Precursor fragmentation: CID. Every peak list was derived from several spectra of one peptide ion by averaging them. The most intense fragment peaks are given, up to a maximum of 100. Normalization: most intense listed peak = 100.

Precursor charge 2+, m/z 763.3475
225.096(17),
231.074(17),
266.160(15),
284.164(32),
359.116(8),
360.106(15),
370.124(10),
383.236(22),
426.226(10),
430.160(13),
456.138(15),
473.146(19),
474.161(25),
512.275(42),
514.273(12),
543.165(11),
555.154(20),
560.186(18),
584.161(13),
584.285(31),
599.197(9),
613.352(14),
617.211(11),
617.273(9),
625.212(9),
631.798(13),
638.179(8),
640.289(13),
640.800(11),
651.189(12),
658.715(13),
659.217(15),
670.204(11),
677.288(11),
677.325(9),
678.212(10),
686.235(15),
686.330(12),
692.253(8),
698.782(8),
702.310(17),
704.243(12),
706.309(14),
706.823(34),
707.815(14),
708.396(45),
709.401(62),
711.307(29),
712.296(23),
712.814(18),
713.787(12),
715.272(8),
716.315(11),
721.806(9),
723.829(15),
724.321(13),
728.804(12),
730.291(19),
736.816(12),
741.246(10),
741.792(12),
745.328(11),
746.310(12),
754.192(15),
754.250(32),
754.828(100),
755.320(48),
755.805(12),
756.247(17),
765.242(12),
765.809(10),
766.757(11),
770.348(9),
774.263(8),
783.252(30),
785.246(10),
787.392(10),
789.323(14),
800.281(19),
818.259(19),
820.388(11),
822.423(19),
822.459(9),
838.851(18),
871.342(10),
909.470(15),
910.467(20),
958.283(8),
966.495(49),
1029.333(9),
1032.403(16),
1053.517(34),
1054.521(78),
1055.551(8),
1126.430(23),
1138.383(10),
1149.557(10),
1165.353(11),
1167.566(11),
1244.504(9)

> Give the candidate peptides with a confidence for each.
NDENSGSNPVEVHK, probability 99%

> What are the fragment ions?
y2-H2O 266.16, y2 284.16, b3 359.12, y3 383.24, b4-NH3 456.14, b4 473.15, y4 512.28, b5-NH3 543.17, b5 560.19, y11++ 584.29, b6-H2O 599.20, b6 617.21, y12-NH3++ 640.29, y12-NH3++ iso1 640.80, b7-H2O 686.24, b7 704.24, y13++ 706.31, y6 708.40, precursor-NH3++ 754.83, precursor-NH3++ iso1 755.32, b8-H2O 800.28, y7 822.42, y8 909.47, y9 966.50, y10 1053.52, b11-NH3 1126.43, y11-H2O 1149.56, y11 1167.57